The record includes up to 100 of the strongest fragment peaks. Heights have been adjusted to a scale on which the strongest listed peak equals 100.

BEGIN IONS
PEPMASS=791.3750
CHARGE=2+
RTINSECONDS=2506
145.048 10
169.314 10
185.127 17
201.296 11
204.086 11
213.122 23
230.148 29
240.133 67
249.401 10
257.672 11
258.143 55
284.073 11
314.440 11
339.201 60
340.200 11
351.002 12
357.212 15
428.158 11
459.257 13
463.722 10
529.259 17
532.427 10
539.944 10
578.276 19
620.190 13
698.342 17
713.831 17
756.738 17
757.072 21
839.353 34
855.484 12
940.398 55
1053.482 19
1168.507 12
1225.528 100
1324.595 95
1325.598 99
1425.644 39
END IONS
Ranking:
1. (cam)-VTVGDITC(cam)TGEGTSK (80%)
Observed mass: 1580.735 Da
Peaks accounted for:
578.276  y6
839.353  y8 +C(cam)T
940.398  y9 +T
1053.482  y10 +I
1168.507  y11 +D
1225.528  y12 +G
1324.595  y13 +V
1425.644  y14 +T
258.143  b2 +(cam)-VT
357.212  b3 +V
529.259  b5 +GD
240.133  b2-H2O
339.201  b3-H2O
230.148  a2
1325.598  y13 iso1

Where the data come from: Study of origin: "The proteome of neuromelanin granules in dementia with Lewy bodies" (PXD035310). The sample is from Homo sapiens. Proteolytic enzyme: trypsin. Mass spectrometer: Orbitrap Fusion Lumos. Fragmentation method: HCD.